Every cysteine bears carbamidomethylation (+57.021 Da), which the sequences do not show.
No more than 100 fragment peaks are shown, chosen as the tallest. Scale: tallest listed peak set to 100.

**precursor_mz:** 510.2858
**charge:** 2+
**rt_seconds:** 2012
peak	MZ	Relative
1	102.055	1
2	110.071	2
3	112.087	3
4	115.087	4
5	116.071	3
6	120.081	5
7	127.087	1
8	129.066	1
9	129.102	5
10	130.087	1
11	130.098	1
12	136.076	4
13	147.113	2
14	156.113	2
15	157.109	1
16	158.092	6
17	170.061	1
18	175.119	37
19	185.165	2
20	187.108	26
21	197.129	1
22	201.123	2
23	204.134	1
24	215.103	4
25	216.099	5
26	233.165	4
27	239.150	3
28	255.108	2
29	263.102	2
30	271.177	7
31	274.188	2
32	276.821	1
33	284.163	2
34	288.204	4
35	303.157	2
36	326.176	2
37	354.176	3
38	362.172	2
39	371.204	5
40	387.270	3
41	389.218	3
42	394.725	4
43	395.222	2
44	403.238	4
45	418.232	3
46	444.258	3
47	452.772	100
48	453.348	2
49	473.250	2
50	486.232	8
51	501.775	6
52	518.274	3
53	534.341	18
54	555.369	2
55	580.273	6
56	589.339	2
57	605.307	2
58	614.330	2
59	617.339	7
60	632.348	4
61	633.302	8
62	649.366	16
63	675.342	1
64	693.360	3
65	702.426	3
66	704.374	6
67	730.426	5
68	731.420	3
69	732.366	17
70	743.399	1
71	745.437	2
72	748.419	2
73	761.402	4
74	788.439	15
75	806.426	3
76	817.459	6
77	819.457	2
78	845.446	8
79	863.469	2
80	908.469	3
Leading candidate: LKEM(+15.99)DVLR, favoured
Assigned peaks: y_1 = 175.119; b_6 = 732.366; b_7 = 845.446; b_5 = 633.302; y_2-NH3 = 271.177; y_1-NH3 = 158.092; precursor-NH3(2+) = 501.775; y_2 = 288.204; y_3 = 387.270; imm. R-NH3 = 112.087; b_4 = 518.274; y_1-H2O = 157.109; imm. E = 102.055

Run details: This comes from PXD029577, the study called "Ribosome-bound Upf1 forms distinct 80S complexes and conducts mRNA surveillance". Taxon: Saccharomyces cerevisiae. The digesting enzyme was trypsin.